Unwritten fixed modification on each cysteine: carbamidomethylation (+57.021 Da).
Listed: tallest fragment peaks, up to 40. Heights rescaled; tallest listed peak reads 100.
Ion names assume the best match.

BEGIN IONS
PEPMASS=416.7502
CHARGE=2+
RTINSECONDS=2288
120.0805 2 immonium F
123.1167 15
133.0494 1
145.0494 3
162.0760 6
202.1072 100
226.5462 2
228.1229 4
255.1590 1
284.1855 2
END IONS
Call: FGPAVITK
P(correct): 0.60

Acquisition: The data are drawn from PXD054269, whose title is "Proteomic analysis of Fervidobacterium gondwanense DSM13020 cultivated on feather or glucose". Source species: Fervidobacterium gondwanense DSM 13020. Recorded for this sample: strain: DSM 13020; genome: CP126501. The digesting enzyme was trypsin. MS/MS acquired on Orbitrap Exploris 480.